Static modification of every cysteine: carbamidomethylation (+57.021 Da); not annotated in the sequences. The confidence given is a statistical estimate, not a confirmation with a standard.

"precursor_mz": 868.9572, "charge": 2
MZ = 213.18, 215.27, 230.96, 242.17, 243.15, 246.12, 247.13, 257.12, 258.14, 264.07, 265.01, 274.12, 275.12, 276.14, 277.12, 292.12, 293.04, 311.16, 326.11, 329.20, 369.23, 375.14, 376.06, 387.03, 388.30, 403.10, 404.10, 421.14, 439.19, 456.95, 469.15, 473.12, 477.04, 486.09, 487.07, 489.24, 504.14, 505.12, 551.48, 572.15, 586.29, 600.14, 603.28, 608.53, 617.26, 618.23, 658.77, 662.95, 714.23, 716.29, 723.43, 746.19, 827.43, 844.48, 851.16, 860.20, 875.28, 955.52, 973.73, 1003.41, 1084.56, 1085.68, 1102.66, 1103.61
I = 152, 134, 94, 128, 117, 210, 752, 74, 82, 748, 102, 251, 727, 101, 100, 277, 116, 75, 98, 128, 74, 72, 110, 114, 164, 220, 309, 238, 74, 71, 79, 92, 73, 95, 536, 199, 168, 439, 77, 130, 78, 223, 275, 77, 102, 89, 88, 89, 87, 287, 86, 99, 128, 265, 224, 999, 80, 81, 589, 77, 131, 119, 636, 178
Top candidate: QYETLEEQLNTLKK [0.99]
Theoretical neutral mass: 1735.8992 Da
Precursor error: +0.4 ppm
Matched intensity: 67%
Backbone bonds with an ion: 11 of 13
Protein match: Toxin YwqJ (ywqJ, P96722)
Position in protein: 20-33
Organism: Bacillus subtilis
Stretches of unproven order: Q1-Y2
Interpreted peaks: 860.20 is parent-H2O^2+ | 264.07 is a2 | 275.12 is y2 | 1102.66 is y9 | 973.73 is y8 | 487.07 is y8^2+ | 505.12 is b4-NH3 | 404.10 is b3-NH3 | 716.29 is y6 | 292.12 is b2 | 603.28 is y5 | 844.48 is y7 | 274.12 is b2-H2O | 421.14 is b3 | 403.10 is b3-H2O | 489.24 is y4 | 1103.61 is y9 iso1 | 504.14 is b4-H2O | 388.30 is y3 | 1084.56 is y9-H2O | 827.43 is y7-NH3 | 617.26 is b5-H2O | 746.19 is b6-H2O | 723.43 is y12^2+ | 258.14 is y2-NH3 | 955.52 is y8-H2O | 875.28 is b7-H2O | 586.29 is y5-NH3 | 608.53 is y10^2+ | 1003.41 is b8-H2O | 257.12 is y2-H2O

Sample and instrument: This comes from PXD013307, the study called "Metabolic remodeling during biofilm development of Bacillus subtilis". Species of origin: Bacillus subtilis subsp. subtilis NCIB 3610 = ATCC 6051 = DSM 10. Conditions of this sample: strain: NCIB 3610; material: pellicle biofilm cells; time: 32 h. Enzyme: trypsin. Fragment ions were generated by HCD. Low-resolution MS/MS; allow 0.5 m/z on fragment masses.